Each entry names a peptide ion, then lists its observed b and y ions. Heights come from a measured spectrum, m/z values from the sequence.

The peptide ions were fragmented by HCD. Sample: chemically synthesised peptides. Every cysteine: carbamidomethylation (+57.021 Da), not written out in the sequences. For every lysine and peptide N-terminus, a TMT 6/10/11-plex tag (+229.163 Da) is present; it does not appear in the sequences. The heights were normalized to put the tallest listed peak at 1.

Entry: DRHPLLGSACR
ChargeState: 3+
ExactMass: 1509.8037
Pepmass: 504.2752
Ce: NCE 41
peak_mz: [175.119,251.153,319.682,345.197,368.209,406.187,424.751,481.293,493.219,501.298,509.803,550.240,553.319,583.814,663.324,668.853,776.408,873.461,1010.520]
relInt: [0.94,0.33,0.13,0.27,0.13,0.08,0.30,0.09,0.13,0.31,0.16,0.88,0.31,0.12,1.00,0.11,0.36,0.79,0.11]
annotation: ["y1","b2 2+","b3 2+","b1","b4 2+","y3","b5 2+","b6 2+","y4","b2","b7 2+","y5","b8 2+","y10 2+","y6","b10 2+","y7","y8","y9"]

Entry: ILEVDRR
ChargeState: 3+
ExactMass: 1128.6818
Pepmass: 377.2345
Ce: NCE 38
peak_mz: [166.114,175.119,223.627,273.161,331.220,337.683,343.254,394.225,446.247,456.338,545.315,585.381,684.449,787.442,799.476]
relInt: [1.00,0.94,0.06,0.27,0.16,0.03,0.90,0.15,0.02,0.52,0.02,0.32,0.02,0.02,0.05]
annotation: ["y2 2+","y1","y3 2+","y4 2+","y2","y5 2+","b1","y6 2+","y3","b2","y4","b3","b4","y6","b5"]

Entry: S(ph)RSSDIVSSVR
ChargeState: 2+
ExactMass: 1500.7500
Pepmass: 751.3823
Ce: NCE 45
peak_mz: [175.119,274.187,361.219,448.251,547.320,553.302,660.404,775.431,862.463,949.495]
relInt: [1.00,0.08,0.06,0.10,0.10,0.03,0.45,0.06,0.07,0.12]
annotation: ["y1","y2","y3","y4","y5","y10 2+","y6","y7","y8","y9"]

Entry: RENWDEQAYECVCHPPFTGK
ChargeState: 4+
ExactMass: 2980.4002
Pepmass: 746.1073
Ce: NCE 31
peak_mz: [258.161,376.276,389.737,433.297,438.263,465.735,506.793,530.256,534.345,586.808,594.286,629.804,681.413,702.970,711.336,716.357,735.321,775.857,778.466,780.879,816.695,855.873,862.410,875.519,897.929,905.407,930.463,961.958,985.422,1026.479,1053.952,1059.506,1172.608,1187.564,1258.601,1421.665,1550.707]
relInt: [0.01,0.09,0.08,0.05,1.00,0.19,0.05,0.05,0.09,0.02,0.06,0.09,0.06,0.07,0.07,0.06,0.01,0.10,0.27,0.04,0.01,0.12,0.06,0.32,0.05,0.13,0.04,0.03,0.31,0.05,0.25,0.01,0.01,0.01,0.01,0.01,0.01]
annotation: ["b2 2+","y1","y5 2+","y2","y6 2+","b5 2+","y7 2+","b6 2+","y3","y8 2+","b7 2+","b8 2+","y4","b14 3+","b9 2+","y10 2+","b15 3+","b10 2+","y5","y11 2+","b17 3+","b11 2+","y12 2+","y6","y13 2+","b12 2+","b5","y14 2+","b13 2+","y15 2+","b14 2+","b6","y8","b7","b8","b9","b10"]

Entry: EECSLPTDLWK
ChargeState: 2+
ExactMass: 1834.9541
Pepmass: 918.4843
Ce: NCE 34
peak_mz: [359.213,376.276,488.255,494.787,562.355,648.286,675.439,735.318,790.466,848.402,891.514,988.567,1046.503,1101.651,1161.530,1188.683,1274.614,1348.713,1460.693,1477.756]
relInt: [0.40,0.79,0.39,0.01,0.49,0.28,1.00,0.72,0.13,0.91,0.05,0.96,0.04,0.09,0.47,0.08,0.09,0.06,0.05,0.04]
annotation: ["b1","y1","b2","y6 2+","y2","b3","y3","b4","y4","b5","y5","y6","b7","y7","b8","y8","b9","y9","b10","y10"]

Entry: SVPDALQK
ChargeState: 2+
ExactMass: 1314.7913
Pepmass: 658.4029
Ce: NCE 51
peak_mz: [317.202,376.276,416.271,504.334,617.418,628.350,688.456,699.387,803.482,900.535]
relInt: [1.00,0.16,0.20,0.11,0.04,0.28,0.05,0.05,0.03,0.03]
annotation: ["b1","y1","b2","y2","y3","b4","y4","b5","y5","y6"]

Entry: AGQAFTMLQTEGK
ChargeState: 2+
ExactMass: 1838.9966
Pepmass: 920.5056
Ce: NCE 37
peak_mz: [301.207,358.229,376.276,433.297,486.287,557.324,562.340,663.387,704.393,791.446,805.441,904.530,936.481,1035.571,1049.565,1136.618,1177.624,1278.671,1283.687,1354.724,1407.714,1464.735,1539.804]
relInt: [0.51,0.38,0.59,1.00,0.96,0.85,0.38,0.64,0.55,0.40,0.72,0.38,0.63,0.23,0.40,0.26,0.29,0.07,0.16,0.14,0.09,0.07,0.10]
annotation: ["b1","b2","y1","y2","b3","b4","y3","y4","b5","y5","b6","y6","b7","y7","b8","y8","b9","b10","y9","y10","b11","b12","y12"]

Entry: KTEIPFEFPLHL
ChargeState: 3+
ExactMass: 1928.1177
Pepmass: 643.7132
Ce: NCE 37
peak_mz: [269.161,294.218,344.742,382.245,409.263,465.805,479.298,514.331,587.428,587.865,626.366,652.387,725.921,774.447,817.518,830.989,930.602,999.530,1174.724,1303.766,1450.835]
relInt: [0.62,0.02,0.02,0.02,0.37,0.37,0.08,0.10,0.01,0.24,0.03,1.00,0.56,0.06,0.08,0.04,0.12,0.02,0.01,0.04,0.02]
annotation: ["y2","b1 2+","b2 2+","y3","b3 2+","b4 2+","y4","b5 2+","b1","b6 2+","y5","b7 2+","b8 2+","b9 2+","b3","b10 2+","b4","y8","b6","b7","b8"]

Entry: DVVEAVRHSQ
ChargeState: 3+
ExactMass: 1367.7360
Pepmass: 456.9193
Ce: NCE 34
peak_mz: [147.076,234.108,313.672,345.197,349.191,371.167,413.712,444.266,463.246,499.795,527.268,543.334,568.325,611.841,626.337,672.377,697.374,743.414,826.417,842.482,925.485,998.583]
relInt: [0.23,0.17,0.03,0.33,0.09,0.07,0.02,1.00,0.02,0.63,0.16,0.53,0.31,0.21,0.17,0.31,0.27,0.13,0.22,0.05,0.02,0.02]
annotation: ["y1","y2","y5 2+","b1","y6 2+","y3","y7 2+","b2","y8 2+","b7 2+","y4","b3","b8 2+","b9 2+","y5","b4","y6","b5","y7","b6","y8","b7"]

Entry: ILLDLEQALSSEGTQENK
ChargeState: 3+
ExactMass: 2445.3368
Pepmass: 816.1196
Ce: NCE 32
peak_mz: [343.254,374.214,376.276,424.737,453.248,456.338,490.319,517.769,561.285,569.422,604.801,619.361,661.344,684.449,747.420,797.533,848.468,905.489,926.576,1034.532,1054.635,1121.564,1125.672,1208.596,1238.756,1321.680,1325.788,1392.717,1541.862,1598.884]
relInt: [0.10,0.03,0.41,0.02,0.02,0.19,0.78,0.02,0.03,0.23,0.03,0.91,0.02,0.92,0.45,0.92,0.30,1.00,0.83,0.27,0.43,0.38,0.69,0.52,0.33,0.11,0.14,0.05,0.03,0.02]
annotation: ["b1","y4 2+","y1","y5 2+","y6 2+","b2","y2","y7 2+","y8 2+","b3","y9 2+","y3","y10 2+","b4","y4","b5","y5","y6","b6","y7","b7","y8","b8","y9","b9","y10","b10","y11","b12","b13"]

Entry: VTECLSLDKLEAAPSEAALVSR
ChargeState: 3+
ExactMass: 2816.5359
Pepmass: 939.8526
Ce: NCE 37
peak_mz: [175.119,262.151,329.239,361.219,430.286,465.256,474.303,545.341,559.329,616.378,719.360,745.420,752.926,809.468,832.452,835.986,873.989,893.499,909.508,919.476,929.505,945.026,950.041,993.553,1000.542,1032.560,1037.069,1050.099,1071.579,1101.590,1130.114,1137.109,1147.587,1172.627,1194.636,1200.622,1229.169,1245.160,1313.706,1322.219,1670.964]
relInt: [0.27,0.10,0.45,0.06,0.14,0.01,0.06,0.06,0.19,0.26,0.24,0.05,0.40,0.30,0.24,1.00,0.60,0.14,0.55,0.17,0.73,0.72,0.06,0.16,0.33,0.08,0.05,0.06,0.41,0.17,0.12,0.14,0.47,0.21,0.08,0.32,0.05,0.36,0.23,0.14,0.03]
annotation: ["y1","y2","b1","y3","b2","y9 2+","y4","y5","b3","y6","b4","y7","b9 2+","b10 2+","y8","y14 2+","b11 2+","y15 2+","b12 2+","b6","y9","b13 2+","y16 2+","b14 2+","y10","b7","b15 2+","y18 2+","y11","b16 2+","y19 2+","b17 2+","b8","b18 2+","y20 2+","y12","b19 2+","y21 2+","y13","b21 2+","y14"]

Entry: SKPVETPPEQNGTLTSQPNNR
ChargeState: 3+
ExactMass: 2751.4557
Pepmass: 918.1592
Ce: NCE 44
peak_mz: [175.119,289.162,317.202,337.734,386.260,403.205,435.794,500.258,500.316,550.839,599.366,628.316,674.460,715.348,771.513,816.396,870.581,929.480,999.624,1030.528,1087.549,1100.672,1201.592,1329.651,1458.693,1555.746,1652.799]
relInt: [0.48,0.13,0.41,0.51,0.20,0.06,0.51,0.73,0.98,0.32,0.12,0.11,1.00,0.39,0.17,0.41,0.34,0.29,0.64,0.12,0.30,0.19,0.22,0.13,0.07,0.17,0.05]
annotation: ["y1","y2","b1","b2 2+","b3 2+","y3","b4 2+","y4","b5 2+","b6 2+","b7 2+","y5","b2","y6","b3","y7","b4","y8","b5","y9","y10","b6","y11","y12","y13","y14","y15"]

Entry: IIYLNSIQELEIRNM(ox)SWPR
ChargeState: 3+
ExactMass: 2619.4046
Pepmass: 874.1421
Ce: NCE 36
peak_mz: [175.119,272.172,343.254,456.338,458.251,538.277,545.283,619.402,659.340,732.486,806.361,846.529,887.949,908.033,933.561,944.970,965.054,1001.512,1038.572,1046.645,1075.547,1082.088,1083.044,1139.586,1174.703,1223.654,1303.746,1416.830,1545.873]
relInt: [0.28,0.36,1.00,0.62,0.21,0.15,0.18,0.56,0.13,0.44,0.05,0.31,0.03,0.13,0.49,0.03,0.08,0.05,0.03,0.23,0.03,0.08,0.13,0.18,0.10,0.05,0.18,0.03,0.08]
annotation: ["y1","y2","b1","b2","y3","y8 2+","y4","b3","y10 2+","b4","y6","b5","y14 2+","b13 2+","b6","y15 2+","b14 2+","y16 2+","b15 2+","b7","y8","b16 2+","y17 2+","y18 2+","b8","b18 2+","b9","b10","b11"]